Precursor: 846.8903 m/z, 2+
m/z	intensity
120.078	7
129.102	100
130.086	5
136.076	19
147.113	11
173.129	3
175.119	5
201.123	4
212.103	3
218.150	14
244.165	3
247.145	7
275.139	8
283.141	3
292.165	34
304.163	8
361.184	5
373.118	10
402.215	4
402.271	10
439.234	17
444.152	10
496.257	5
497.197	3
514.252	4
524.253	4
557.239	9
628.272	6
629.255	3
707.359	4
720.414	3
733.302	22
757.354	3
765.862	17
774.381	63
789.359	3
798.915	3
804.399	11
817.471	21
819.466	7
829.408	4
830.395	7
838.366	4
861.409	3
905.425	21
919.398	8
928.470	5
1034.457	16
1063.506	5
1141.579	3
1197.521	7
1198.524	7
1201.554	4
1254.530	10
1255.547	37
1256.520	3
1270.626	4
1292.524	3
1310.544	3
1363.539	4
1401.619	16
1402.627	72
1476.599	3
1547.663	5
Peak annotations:
F immonium	120.078
y1-H2O	129.102
y1-NH3	130.086
Y immonium	136.076
y1	147.113
y2-NH3	201.123
y2	218.150
b2-NH3	275.139
b2	292.165
internal PC(cam)D	373.118
y4	402.271
b3	439.234
internal PC(cam)DA	444.152
b4	496.257
internal PC(cam)DAL	557.239
internal PC(cam)DALA	628.272
y7-NH3	757.354
y7	774.381
precursor-NH3²⁺	838.366
y8	905.425
b7	919.398
y9	1034.457
y10	1197.521
y10 isotope	1198.524
y12	1401.619
Candidate peptides:
1. YKFGYEMPC(cam)DALAK: almost certain, 99%
PTMs: carbamidomethylation on C9
Calculated monoisotopic mass: 1691.7688 Da
Mass error: -1.6 ppm
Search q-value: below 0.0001
Protein's organism: Sordaria macrospora
Neutral mass: 1691.766 Da
Order not fixed by the main ion series: Y1-K2, P8-D10, A11-L12

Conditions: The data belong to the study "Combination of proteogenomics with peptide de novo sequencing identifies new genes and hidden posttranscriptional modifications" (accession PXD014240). The sample was obtained from Sordaria macrospora. Sample conditions: strain: R19027 (wild type); genotype: wild type; genome: PRJNA391581; material: mycelium; time: 7 days; medium: BMM liquid medium; method: trypsin digestion, pH 8. Digestion of the proteins employed trypsin.